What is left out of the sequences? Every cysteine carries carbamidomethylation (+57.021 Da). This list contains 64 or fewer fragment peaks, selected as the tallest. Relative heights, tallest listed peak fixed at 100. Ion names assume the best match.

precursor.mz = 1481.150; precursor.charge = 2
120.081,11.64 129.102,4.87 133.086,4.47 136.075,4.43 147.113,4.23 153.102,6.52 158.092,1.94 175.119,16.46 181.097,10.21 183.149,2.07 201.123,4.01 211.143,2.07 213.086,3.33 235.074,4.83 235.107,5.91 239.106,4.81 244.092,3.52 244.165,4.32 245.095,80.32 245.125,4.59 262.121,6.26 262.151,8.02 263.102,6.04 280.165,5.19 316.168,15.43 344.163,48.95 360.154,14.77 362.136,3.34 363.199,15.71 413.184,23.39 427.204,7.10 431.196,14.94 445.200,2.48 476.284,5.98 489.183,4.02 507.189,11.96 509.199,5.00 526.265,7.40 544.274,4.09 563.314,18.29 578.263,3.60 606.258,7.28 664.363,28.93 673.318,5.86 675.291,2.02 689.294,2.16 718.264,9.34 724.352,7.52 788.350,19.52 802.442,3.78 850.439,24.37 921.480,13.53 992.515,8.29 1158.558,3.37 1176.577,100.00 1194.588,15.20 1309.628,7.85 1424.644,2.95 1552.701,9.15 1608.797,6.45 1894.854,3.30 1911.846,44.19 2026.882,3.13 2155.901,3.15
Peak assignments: y1 = 175.119 | y2 = 262.151 | y3 = 363.199 | y4 = 476.284 | y5 = 563.314 | y6 = 664.363 | y7 = 850.439 | y8 = 921.480 | y9 = 992.515 | y10 = 1194.588 | y12 = 1424.644 | y13 = 1552.701 | y16 = 1911.846 | y17 = 2026.882 | y18 = 2155.901 | b2 = 263.102 | b3 = 360.154 | b4 = 507.189 | b5 = 606.258 | y1-NH3 = 158.092 | y2-NH3 = 245.125 | y10-H2O = 1176.577 | b4-H2O = 489.183 | a2 = 235.107 | a5 = 578.263 | int SI = 201.123 | int DP = 213.086 | int DQ = 244.092 | int PM(ox) = 245.095 | int PM(ox)V = 344.163 | int PM(ox)VS = 431.196 | int PM(ox)VSIE = 673.318 | int PFDQDD = 718.264 | immonium F = 120.081
Sequences that fit:
1) DFPM(ox)VSIEDPFDQDDW(ox)AAWTSLTSR | probable
Molecular formula: C131H185N31O46S; Monoisotopic mass: 2960.2811 Da; Intensity explained: 75%; Bonds covered: 19 of 24; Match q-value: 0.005; Precursor neutral mass: 2960.285 Da; Stretches of unproven order: D1-F2, S6-I7, P10-D12

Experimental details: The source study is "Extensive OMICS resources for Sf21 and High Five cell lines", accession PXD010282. The study covers Spodoptera frugiperda and Trichoplusia ni. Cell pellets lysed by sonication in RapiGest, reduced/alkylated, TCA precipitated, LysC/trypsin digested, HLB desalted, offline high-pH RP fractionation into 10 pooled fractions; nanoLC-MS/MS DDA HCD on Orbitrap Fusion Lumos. Digested with trypsin. These are deconvoluted peaks, so an ion of higher charge, the precursor included, can appear at its 1+ m/z.